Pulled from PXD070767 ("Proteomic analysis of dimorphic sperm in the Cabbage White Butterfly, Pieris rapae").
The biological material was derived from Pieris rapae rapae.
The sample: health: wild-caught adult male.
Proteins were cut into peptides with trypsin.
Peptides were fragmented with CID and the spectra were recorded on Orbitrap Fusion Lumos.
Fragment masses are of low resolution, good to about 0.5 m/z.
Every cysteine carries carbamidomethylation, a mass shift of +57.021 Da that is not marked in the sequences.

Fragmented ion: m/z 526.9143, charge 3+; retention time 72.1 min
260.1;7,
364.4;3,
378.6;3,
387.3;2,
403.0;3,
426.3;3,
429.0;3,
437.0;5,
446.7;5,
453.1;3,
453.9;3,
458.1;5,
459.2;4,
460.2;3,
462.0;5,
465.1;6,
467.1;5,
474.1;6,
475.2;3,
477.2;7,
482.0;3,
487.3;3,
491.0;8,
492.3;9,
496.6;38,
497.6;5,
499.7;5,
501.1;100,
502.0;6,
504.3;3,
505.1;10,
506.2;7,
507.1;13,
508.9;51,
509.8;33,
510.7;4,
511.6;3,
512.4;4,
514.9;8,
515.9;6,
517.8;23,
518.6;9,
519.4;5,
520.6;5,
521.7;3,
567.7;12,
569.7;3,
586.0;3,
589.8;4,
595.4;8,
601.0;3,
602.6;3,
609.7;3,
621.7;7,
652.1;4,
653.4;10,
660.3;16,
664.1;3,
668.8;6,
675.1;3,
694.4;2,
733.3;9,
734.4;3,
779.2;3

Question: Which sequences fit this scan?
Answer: LCEHFLDSMADLK (firm, 98%)

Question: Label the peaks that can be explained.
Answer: 660.3: b_11^2; 567.7: b_9^2; 653.4: y_11^2; 733.3: y_12^2; 260.1: y_2

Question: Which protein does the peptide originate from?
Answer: Uncharacterized protein (PIBRA_LOCUS8765, A0A9P0XEY5, Pieris brassicae), residues 691 to 703; number of other genes with the same peptide: 1.

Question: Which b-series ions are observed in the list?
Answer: b9 and b11.